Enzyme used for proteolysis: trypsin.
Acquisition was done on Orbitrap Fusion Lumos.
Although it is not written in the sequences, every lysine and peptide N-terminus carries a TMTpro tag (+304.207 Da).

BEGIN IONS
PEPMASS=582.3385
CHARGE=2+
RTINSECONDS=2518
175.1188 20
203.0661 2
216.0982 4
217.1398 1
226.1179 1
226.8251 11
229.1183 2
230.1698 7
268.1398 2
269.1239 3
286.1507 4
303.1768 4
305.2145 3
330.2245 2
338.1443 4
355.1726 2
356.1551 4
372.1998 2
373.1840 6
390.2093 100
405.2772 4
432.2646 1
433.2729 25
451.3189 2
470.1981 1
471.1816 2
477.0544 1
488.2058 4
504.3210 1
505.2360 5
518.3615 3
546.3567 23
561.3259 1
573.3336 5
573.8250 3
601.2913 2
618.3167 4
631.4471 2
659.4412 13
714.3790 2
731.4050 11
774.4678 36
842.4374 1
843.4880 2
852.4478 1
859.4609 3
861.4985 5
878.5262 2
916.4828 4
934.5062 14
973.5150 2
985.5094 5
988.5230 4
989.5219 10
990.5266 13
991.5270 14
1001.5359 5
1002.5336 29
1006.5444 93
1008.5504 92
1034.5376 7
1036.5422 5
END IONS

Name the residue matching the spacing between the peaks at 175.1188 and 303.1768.
The interval measures 128.0580 and matches glutamine (Q), residue mass 128.0586.

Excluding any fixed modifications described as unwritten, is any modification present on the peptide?
None.

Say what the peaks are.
{"175.1188": "y(1)", "203.0661": "DS internal", "216.0982": "SQ internal", "229.1183": "ID internal", "286.1507": "y(2)-NH3", "303.1768": "y(2)", "305.2145": "intact tag", "372.1998": "y(3)-H2O", "373.1840": "y(3)-NH3", "390.2093": "y(3)", "405.2772": "a(1)", "433.2729": "b(1)", "488.2058": "y(4)-NH3", "505.2360": "y(4)", "518.3615": "a(2)", "546.3567": "b(2)", "573.3336": "prec-H2O^2", "573.8250": "prec-NH3^2", "601.2913": "y(5)-NH3", "618.3167": "y(5)", "631.4471": "a(3)", "659.4412": "b(3)", "714.3790": "y(6)-NH3", "731.4050": "y(6)", "774.4678": "b(4)", "843.4880": "b(5)-H2O", "861.4985": "b(5)"}

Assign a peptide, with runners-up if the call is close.
QLIDSQR - 0.99

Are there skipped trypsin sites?
No.

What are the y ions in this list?
y1, y2, y3, y4, y5 and y6.